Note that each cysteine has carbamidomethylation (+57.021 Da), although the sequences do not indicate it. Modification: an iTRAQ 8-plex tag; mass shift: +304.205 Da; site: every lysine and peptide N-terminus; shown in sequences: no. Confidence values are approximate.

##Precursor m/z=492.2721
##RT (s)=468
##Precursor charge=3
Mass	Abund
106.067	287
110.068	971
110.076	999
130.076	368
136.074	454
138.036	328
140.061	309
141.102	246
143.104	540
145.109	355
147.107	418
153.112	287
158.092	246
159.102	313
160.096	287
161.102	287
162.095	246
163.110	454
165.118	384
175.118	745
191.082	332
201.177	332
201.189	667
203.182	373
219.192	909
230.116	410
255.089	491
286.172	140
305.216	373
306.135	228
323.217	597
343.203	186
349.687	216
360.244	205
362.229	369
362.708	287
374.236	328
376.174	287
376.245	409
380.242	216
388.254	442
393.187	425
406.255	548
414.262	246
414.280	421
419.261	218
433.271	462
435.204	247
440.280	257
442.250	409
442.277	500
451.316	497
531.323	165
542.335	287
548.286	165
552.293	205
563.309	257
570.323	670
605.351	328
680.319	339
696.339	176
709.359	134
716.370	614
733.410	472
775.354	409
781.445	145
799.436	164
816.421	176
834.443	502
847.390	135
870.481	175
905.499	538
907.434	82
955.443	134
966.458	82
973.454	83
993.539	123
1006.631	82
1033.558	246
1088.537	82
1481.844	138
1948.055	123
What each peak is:
y1 +R: 175.118
y3 +SM: 393.187
y5 +IV: 605.351
y6 +Q: 733.410
y7 +T: 834.443
y8 +A: 905.499
y9 +Q: 1033.558
b1 +H: 442.277
b2 +Q: 570.323
b5 +ATQ: 870.481
y1-17: 158.092
y3-17: 376.174
y6-17: 716.370
b4-18(2+): 362.708
a1: 414.280
a2: 542.335
int. TQI: 343.203
whole tag: 305.216
Rank 1: HQATQIVSMR, 99%
Modifications: only the fixed ones | Chemical formula: C55[13C]7H107N20[15N]O18S | Calculated mass: 1473.8029 Da | Intensity explained: 26% | Bond coverage: 7 of 9 | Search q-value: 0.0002 | Observed mass: 1473.794 Da | Order taken from the database: I6-V7, S8-M9

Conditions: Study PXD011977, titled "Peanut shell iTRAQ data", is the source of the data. The origin of the sample is Arachis hypogaea. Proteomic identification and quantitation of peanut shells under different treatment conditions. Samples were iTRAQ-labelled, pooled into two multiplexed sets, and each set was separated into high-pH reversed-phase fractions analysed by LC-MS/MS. Recorded for this sample: run type: fraction series; material: shell; extract: high-pH reversed-phase peptide fraction; itraq channels: mixed treatment conditions. The protease here was trypsin. The mass spectrometer used for acquisition was TripleTOF 5600.